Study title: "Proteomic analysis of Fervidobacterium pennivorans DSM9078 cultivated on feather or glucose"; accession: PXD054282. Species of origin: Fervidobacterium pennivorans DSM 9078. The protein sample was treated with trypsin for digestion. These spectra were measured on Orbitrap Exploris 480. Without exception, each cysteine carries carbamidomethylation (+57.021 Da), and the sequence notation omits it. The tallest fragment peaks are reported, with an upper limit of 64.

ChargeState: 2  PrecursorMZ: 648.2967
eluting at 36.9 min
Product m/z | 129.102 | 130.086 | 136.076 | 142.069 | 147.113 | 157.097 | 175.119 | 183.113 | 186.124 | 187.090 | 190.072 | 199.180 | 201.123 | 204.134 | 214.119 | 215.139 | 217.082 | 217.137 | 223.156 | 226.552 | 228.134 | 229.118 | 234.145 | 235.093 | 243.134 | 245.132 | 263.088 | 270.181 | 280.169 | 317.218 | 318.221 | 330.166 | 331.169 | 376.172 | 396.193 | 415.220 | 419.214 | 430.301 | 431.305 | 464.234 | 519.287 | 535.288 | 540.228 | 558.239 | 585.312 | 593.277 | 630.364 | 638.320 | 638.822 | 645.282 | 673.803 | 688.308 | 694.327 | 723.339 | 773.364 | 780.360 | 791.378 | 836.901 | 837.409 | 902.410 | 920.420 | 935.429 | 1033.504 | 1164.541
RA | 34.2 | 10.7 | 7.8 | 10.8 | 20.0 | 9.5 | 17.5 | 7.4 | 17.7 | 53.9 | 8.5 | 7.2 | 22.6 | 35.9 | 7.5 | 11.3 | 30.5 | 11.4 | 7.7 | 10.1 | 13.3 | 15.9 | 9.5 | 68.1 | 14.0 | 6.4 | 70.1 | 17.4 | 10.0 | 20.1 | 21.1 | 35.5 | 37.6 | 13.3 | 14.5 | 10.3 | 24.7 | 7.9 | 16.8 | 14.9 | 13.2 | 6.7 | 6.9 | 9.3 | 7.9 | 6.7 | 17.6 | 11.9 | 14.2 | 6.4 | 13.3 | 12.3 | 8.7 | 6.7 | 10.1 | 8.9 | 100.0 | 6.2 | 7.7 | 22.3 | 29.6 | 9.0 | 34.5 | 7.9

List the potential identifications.
MMIEPTETESK (prob. 0.99)

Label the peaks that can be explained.
147.113 [y1 +K] | 234.145 [y2 +S] | 464.234 [y4 +TE] | 593.277 [y5 +E] | 694.327 [y6 +T] | 791.378 [y7 +P] | 396.193 [y7++] | 920.420 [y8 +E] | 1033.504 [y9 +I] | 1164.541 [y10 +M] | 263.088 [b2 +MM] | 376.172 [b3 +I] | 129.102 [y1-H2O] | 130.086 [y1-NH3] | 773.364 [y7-H2O] | 902.410 [y8-H2O] | 235.093 [a2] | 558.239 [int PTETE]

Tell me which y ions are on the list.
y1, y2, y4, y5, y6, y7, y8, y9 and y10.

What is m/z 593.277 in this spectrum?
The signal at m/z 593.277 corresponds to y5, namely the last 5 residues (ETESK), charge 1+.

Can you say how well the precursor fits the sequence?
Expected m/z 648.2965; deviation +0.3 ppm.